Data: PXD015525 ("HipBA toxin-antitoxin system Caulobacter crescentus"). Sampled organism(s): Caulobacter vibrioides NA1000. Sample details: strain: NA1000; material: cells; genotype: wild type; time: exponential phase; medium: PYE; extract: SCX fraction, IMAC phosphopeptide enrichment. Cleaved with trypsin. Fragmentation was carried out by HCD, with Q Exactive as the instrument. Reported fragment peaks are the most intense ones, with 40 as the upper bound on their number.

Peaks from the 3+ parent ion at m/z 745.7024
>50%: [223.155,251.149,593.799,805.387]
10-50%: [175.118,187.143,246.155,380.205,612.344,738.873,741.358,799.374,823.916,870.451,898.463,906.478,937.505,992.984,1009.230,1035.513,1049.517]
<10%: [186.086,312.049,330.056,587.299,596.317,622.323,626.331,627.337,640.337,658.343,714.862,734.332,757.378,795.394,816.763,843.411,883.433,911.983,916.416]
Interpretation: HIFLDPNPDPAVSWAERDR, high, 90%
Formula: C100H147N29O30
Calculated monoisotopic mass: 2234.0869 Da
Precursor error: -0.7 ppm
Bonds covered: 5 of 18
From protein: NAD-specific glutamate dehydrogenase GdhZ (gdhZ, A0A0H3C571)
Location: 1001-1019
Taxon: Caulobacter vibrioides
Precursor neutral mass: 2234.085 Da
Residues the ladder does not order: H1-I2, F3-D5, P6-D9, P10-W14, A15-D18
Fragment ions: {"y1": 175.118, "y10++": 593.799, "y14++": 805.387, "y17++": 992.984, "b2": 251.149, "b5": 626.331, "b9": 1049.517, "b14++": 795.394, "b3-H2O": 380.205, "a2": 223.155}